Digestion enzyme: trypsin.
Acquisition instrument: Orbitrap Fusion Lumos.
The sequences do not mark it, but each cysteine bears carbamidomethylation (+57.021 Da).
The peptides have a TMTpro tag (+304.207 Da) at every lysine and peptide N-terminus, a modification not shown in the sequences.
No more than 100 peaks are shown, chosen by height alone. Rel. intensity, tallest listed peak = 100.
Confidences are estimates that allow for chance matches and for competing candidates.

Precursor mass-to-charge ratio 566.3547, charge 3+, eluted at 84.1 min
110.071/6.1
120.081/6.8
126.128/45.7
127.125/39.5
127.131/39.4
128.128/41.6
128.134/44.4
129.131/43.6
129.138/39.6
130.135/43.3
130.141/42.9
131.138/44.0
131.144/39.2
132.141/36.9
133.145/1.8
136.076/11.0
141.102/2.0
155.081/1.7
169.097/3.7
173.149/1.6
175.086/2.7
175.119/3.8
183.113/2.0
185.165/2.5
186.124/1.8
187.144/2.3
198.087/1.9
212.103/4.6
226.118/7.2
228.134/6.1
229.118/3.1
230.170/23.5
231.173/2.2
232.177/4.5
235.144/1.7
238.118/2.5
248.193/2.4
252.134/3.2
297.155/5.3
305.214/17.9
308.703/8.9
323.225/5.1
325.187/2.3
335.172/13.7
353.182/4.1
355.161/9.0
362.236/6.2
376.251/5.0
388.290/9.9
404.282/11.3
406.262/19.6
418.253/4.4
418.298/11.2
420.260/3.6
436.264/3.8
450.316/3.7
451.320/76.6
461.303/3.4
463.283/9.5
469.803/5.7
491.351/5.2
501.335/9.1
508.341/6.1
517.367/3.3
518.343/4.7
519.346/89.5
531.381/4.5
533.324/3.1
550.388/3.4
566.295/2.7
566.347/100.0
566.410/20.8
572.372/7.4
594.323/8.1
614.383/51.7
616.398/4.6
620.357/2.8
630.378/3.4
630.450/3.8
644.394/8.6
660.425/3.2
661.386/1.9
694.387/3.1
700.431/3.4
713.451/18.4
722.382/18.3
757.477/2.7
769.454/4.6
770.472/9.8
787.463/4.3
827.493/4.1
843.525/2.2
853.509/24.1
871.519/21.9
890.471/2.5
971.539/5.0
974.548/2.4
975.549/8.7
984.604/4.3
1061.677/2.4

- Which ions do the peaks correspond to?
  [(451.320, "y1"), (614.383, "y2"), (406.262, "b1"), (519.346, "b2"), (616.398, "b3"), (713.451, "b4"), (770.472, "b5"), (871.519, "b6"), (984.604, "b7"), (501.335, "b2-18"), (853.509, "b6-18"), (491.351, "a2"), (843.525, "a6"), (155.081, "int. PG"), (252.134, "int. PPG"), (353.182, "int. PPGT"), (136.076, "imm. Y"), (305.214, "cleaved tag"), (126.128, "reporter ion"), (127.125, "reporter ion"), (127.131, "reporter ion"), (128.128, "reporter ion"), (128.134, "reporter ion"), (129.131, "reporter ion"), (129.138, "reporter ion"), (130.135, "reporter ion"), (130.141, "reporter ion"), (131.138, "reporter ion"), (131.144, "reporter ion"), (132.141, "reporter ion"), (133.145, "reporter ion")]

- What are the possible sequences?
  TLPPGTIVYK
Confidence: 0.99